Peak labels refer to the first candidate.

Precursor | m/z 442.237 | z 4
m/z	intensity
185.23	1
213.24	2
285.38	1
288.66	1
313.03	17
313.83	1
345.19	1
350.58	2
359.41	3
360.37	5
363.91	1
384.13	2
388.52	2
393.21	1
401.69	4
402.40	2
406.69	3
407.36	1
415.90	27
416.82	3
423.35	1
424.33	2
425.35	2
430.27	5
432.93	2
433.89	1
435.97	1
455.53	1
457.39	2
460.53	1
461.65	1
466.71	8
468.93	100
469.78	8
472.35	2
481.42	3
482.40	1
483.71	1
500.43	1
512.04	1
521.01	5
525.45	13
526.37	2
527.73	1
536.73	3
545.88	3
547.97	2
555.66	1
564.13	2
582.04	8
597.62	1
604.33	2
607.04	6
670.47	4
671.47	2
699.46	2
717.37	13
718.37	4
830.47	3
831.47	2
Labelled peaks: 468.93 -> y8^2 | 313.03 -> y8^3 | 525.45 -> y9^2 | 582.04 -> y10^2 | 604.33 -> b5 | 717.37 -> b6 | 359.41 -> b6^2 | 830.47 -> b7 | 415.90 -> b7^2 | 718.37 -> b6+i | 831.47 -> b7+i
ID: THFSMLIPEVVDHIK (highly likely, 90%)
Mods: none
Chemical formula: C81H128N20O22S
Theoretical neutral mass: 1764.9233 Da
Bond coverage: 3 of 14
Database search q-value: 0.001
Observed mass: 1764.919 Da

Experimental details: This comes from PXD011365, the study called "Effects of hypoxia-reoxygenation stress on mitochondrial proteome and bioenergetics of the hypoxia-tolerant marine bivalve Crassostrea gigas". The sample originates from Magallana gigas. Sample details: material: gill mitochondria; extract: phosphoprotein-enriched mitochondrial proteins. The peptides result from digestion with trypsin. Fragment m/z values are accurate only to about 0.5.